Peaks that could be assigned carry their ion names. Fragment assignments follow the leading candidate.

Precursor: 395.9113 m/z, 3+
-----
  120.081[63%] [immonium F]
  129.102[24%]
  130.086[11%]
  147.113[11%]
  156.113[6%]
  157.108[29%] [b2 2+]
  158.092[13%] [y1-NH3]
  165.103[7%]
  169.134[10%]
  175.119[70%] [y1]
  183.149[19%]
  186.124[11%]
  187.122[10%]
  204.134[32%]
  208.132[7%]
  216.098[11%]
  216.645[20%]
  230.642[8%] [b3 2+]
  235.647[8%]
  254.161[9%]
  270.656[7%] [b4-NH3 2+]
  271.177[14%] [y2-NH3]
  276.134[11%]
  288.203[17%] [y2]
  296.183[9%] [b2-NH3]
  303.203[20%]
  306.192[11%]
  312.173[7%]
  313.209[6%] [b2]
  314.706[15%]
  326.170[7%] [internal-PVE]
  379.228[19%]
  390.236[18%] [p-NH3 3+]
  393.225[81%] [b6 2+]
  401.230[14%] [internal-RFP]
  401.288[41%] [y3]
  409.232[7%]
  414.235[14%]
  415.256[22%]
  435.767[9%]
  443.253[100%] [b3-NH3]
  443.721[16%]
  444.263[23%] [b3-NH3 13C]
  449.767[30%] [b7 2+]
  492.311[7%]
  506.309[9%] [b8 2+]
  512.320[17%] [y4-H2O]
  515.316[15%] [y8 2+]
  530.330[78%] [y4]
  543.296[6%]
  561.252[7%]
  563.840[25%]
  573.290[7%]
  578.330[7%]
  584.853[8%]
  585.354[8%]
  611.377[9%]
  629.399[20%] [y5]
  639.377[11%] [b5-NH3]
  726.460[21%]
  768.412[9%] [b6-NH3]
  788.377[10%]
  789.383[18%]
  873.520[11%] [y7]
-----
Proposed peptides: {"RRFPVEIIR": "99%"}
Modifications: none; Formula: C54H92N18O12; Explained intensity: 60%; Measured neutral mass: 1184.712 Da; Residues whose order the peaks leave open: none

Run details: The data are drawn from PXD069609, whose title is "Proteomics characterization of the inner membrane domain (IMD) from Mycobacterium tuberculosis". The sample comes from Mycobacterium tuberculosis TBR27. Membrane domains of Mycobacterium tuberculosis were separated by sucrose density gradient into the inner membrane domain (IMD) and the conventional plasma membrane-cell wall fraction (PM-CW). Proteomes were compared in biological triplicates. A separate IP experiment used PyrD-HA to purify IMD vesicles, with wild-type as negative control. Experimental condition: material: inner membrane domain fraction; medium: Middlebrook 7H9 with OADC. Proteins were proteolysed with trypsin. The mass spectrometer used for acquisition was Q Exactive.